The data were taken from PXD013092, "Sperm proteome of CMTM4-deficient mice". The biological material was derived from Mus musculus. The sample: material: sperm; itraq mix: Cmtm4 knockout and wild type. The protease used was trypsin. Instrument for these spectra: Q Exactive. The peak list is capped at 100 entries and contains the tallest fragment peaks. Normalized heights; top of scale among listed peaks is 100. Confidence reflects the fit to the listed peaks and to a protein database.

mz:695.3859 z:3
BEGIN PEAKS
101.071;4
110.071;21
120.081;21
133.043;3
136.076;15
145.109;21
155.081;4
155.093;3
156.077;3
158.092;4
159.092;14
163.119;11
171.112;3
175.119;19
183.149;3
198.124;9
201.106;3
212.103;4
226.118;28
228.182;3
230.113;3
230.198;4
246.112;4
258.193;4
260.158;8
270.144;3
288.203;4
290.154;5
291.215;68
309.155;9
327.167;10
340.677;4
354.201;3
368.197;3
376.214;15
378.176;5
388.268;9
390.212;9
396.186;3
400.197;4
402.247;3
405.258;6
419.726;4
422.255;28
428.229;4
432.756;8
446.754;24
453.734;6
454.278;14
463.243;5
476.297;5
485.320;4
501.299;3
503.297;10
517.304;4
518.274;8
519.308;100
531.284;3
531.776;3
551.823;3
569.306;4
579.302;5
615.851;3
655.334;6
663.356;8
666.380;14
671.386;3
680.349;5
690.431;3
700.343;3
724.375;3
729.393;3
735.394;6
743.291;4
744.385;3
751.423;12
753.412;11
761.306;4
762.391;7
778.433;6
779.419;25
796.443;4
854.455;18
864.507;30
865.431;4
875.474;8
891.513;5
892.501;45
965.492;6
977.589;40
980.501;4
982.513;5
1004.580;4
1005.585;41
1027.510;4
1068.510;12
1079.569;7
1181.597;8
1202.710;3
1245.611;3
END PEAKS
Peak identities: y1 (291.215), y2 (422.255), y3 (519.308), y3 2+ (260.158), y4 (666.380), y5 (753.412), y6 (854.455), y7 (982.513), y8 (1079.569), b3 (579.302), b3 2+ (290.154), b4 (680.349), b4 2+ (340.677), b5 (779.419), b5 2+ (390.212), b6 (892.501), b6 2+ (446.754), b7 (1005.585), b7 2+ (503.297), b8 2+ (551.823), b9 2+ (615.851), y3-H2O (501.299), y5-H2O (735.394), y7-NH3 (965.492), y8-H2O 2+ (531.284), y8-NH3 2+ (531.776), b5-NH3 (762.391), b6-NH3 (875.474), a5 (751.423), a6 (864.507), a7 (977.589), int(PQ-CO) (198.124), int(QT-H2O) (212.103), int(PQ) (226.118), int(QT) (230.113), int(PQT-H2O) (309.155), int(PQT) (327.167), imm(Q) (101.071), imm(F) (120.081), imm(Y) (136.076), tag ion (145.109)
Possible sequences:
  (+144.10)-YRDTVLLPQTSFPMK(+144.10)	firm
PTMs: an iTRAQ 4-plex tag on the N-terminus and an iTRAQ 4-plex tag on K15
Molecular formula: C90[13C]6H154N22[15N]2O25S
Explained intensity: 68%
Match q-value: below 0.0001
Protein: Isoleucine--tRNA ligase, mitochondrial (Iars2, Q8BIJ6)
Organism: Mus musculus
Residues whose order the peaks leave open: Y1-D3